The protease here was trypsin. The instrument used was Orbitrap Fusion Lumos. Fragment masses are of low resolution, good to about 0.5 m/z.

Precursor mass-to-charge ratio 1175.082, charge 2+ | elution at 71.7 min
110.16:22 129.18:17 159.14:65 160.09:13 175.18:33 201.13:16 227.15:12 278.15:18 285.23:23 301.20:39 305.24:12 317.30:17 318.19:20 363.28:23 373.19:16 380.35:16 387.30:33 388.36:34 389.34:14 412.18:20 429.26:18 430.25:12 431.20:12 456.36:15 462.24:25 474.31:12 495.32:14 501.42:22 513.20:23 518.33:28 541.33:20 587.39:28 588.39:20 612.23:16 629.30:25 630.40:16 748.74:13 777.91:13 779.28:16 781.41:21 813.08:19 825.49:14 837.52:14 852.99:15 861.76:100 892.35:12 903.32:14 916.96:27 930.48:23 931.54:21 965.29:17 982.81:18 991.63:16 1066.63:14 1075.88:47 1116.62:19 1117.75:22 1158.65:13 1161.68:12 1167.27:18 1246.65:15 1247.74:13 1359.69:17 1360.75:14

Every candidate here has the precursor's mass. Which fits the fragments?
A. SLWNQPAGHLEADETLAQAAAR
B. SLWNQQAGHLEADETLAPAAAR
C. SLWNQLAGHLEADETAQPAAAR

A
Matched b and y ions stand at 14 for A, 7 for B and 8 for C.

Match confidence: very strong
Annotation: y1 175.18, y3 317.30, y4 388.36, y6 587.39, y9 930.48, y11 1116.62, y14^2+ 748.74, b2 201.13, b3 387.30, b4 501.42, b5 629.30, b9 991.63, b5-NH3 612.23, b8-NH3 837.52, immonium H 110.16, immonium W 159.14